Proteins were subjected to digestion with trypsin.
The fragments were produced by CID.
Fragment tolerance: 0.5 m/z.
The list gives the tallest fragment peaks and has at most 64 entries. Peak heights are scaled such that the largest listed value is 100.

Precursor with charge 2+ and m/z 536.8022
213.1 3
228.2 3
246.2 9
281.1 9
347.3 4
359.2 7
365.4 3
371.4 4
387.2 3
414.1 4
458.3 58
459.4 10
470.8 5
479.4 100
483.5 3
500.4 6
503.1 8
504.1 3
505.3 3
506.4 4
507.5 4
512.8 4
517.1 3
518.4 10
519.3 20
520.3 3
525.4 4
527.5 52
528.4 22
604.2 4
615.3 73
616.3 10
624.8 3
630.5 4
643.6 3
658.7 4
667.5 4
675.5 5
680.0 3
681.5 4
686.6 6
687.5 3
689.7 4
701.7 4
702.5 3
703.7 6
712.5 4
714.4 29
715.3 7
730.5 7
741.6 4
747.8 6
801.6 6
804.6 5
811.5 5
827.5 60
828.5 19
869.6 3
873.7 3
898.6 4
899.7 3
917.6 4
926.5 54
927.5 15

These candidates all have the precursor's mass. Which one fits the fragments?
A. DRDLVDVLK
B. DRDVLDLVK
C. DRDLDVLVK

C, which is DRDLDVLVK.

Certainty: 99%
Peak identities: y2-18 228.2; y2 246.2; b3 387.2; y4 458.3; y4 13C 459.4; y8^2 479.4; b4 500.4; p-18^2 527.5; b5 615.3; b5 13C 616.3; b6 714.4; b6 13C 715.3; y7 801.6; b7 827.5; b7 13C 828.5; b8 926.5; b8 13C 927.5